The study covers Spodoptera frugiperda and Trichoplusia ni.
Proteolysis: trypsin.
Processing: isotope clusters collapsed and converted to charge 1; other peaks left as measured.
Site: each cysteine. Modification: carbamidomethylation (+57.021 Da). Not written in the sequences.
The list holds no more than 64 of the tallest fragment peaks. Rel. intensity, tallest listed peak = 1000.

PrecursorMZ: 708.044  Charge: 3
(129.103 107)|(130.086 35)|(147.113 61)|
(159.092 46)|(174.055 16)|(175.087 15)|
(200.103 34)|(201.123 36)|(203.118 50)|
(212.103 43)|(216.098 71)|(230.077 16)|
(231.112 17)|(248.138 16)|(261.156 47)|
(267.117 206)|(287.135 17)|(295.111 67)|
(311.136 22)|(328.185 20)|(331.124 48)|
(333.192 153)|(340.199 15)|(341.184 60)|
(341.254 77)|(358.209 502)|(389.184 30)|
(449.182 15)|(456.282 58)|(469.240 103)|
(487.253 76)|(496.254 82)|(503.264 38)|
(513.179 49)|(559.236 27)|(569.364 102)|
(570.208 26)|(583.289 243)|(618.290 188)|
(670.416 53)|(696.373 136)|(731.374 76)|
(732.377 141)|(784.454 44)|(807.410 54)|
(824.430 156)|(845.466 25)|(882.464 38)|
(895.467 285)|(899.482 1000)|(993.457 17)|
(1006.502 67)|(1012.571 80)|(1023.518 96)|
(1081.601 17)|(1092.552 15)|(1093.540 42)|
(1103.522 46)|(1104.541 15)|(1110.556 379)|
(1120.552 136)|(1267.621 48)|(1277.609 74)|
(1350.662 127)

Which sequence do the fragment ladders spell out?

With a charge of 3+, the precursor at m/z 708.044 amounts to 2121.110 Da as a neutral molecule.

y ladder, read from the C-terminal end, beginning with water plus a proton (19.018):
y1 147.113: +128.095 = K
y2 333.192: +186.079 = W
y3 496.254: +163.062 = Y
y4 583.289: +87.035 = S
y5 696.373: +113.084 = L/I
y6 824.430: +128.057 = Q
y7 895.467: +71.037 = A
y8 1023.518: +128.051 = Q
y9 1110.556: +87.038 = S
From the final y ion to the whole peptide (MH+): 1011.56 = a stretch of undetermined residues

b-ion series, N-terminus onward, starting at 1.007 (a proton):
b? 341.254: +340.247 = a stretch of undetermined residues
b? 456.282: +115.028 = D
b? 569.364: +113.082 = L/I
b? 670.416: +101.052 = T
b? 784.454: +114.038 = N
b? 899.482: +115.028 = D
b? 1012.571: +113.089 = L/I

These steps get as far as <340.247>DLTNDLSQAQLSYWK, leaving the gaps open. Each L may be isoleucine.

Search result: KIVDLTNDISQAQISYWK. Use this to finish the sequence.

Gap 340.247 -> KIV (340.247)
Whole peptide: calculated 2121.111 Da, measured 2121.110.

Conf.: near certain
Labelled peaks:
| m/z | ion |
|---|---|
| 129.103 | y1-H2O |
| 130.086 | y1-NH3 |
| 147.113 | y1 |
| 159.092 | imm(W) |
| 200.103 | internal QA |
| 201.123 | internal IS |
| 216.098 | internal TN |
| 230.077 | internal ND |
| 287.135 | internal SQA |
| 328.185 | internal IVD |
| 331.124 | internal TND |
| 333.192 | y2 |
| 341.254 | b3 |
| 456.282 | b4 |
| 496.254 | y3 |
| 503.264 | y8-H2O++ |
| 569.364 | b5 |
| 583.289 | y4 |
| 670.416 | b6 |
| 696.373 | y5 |
| 784.454 | b7 |
| 807.410 | y6-NH3 |
| 824.430 | y6 |
| 882.464 | b8-NH3 |
| 895.467 | y7 |
| 899.482 | b8 |
| 1006.502 | y8-NH3 |
| 1012.571 | b9 |
| 1023.518 | y8 |
| 1081.601 | b10-H2O |
| 1092.552 | y9-H2O |
| 1093.540 | y9-NH3 |
| 1110.556 | y9 |